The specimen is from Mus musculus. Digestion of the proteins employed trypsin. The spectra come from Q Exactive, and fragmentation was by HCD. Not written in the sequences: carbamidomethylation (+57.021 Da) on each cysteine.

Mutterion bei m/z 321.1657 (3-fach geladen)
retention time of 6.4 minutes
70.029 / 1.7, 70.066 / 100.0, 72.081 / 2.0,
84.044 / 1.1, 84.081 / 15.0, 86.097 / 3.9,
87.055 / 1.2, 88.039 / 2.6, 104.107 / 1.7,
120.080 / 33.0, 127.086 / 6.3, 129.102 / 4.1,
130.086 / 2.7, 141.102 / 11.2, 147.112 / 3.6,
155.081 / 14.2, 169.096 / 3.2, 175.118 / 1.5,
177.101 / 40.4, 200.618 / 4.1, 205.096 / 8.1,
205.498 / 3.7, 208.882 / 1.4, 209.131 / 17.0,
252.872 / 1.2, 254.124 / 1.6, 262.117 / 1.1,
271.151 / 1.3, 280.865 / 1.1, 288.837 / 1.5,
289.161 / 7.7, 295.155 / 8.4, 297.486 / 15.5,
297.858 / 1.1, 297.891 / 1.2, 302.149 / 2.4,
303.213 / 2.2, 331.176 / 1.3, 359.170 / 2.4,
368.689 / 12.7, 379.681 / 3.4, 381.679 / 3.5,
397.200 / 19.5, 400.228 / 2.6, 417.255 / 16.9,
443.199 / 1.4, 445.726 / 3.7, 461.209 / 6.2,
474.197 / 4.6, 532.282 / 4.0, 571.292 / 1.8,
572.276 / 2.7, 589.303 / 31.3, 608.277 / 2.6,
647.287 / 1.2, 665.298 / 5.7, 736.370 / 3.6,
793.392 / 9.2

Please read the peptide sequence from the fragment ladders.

The precursor at m/z 321.1657, charge 3+, has a neutral mass of 960.475 Da.

Reading from the C-terminal end, the y series starts at water plus a proton (19.018):
y1 147.112: +128.094 = K
y2 303.213: +156.101 = R
y3 417.255: +114.042 = N
y4 532.282: +115.027 = D
y5 589.303: +57.021 = G
y6 736.370: +147.067 = F
y7 793.392: +57.022 = G
Last y ion to whole peptide (MH+): 168.09 = a gap (could be A + P, in either order)

Result: [168.09 Da]GFGDNRK, incomplete where a mass is shown.

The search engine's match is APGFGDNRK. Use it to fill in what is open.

168.09: AP, 168.090 by calculation
Its calculated mass is 960.478 Da, and the precursor gives 960.475.

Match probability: 99%
Fragment assignments: 147.11 = y1, 303.21 = y2, 417.26 = y3, 209.13 = y3(2+), 532.28 = y4, 589.30 = y5, 295.16 = y5(2+), 736.37 = y6, 368.69 = y6(2+), 793.39 = y7, 397.20 = y7(2+), 445.73 = y8(2+), 297.49 = y8(3+), 169.10 = b2, 129.10 = y1-H2O, 130.09 = y1-NH3, 400.23 = y3-NH3, 200.62 = y3-NH3(2+), 571.29 = y5-H2O, 572.28 = y5-NH3, 141.10 = a2, 127.09 = internal PG-CO, 155.08 = internal PG, 177.10 = internal GF-CO, 205.10 = internal GF, 262.12 = internal GFG, 271.15 = internal NR, 302.15 = internal PGF, 359.17 = internal PGFG, 443.20 = internal GDNR, 474.20 = internal PGFGD, 70.07 = imm P, 84.08 = imm K-NH3, 87.06 = imm N, 88.04 = imm D, 120.08 = imm F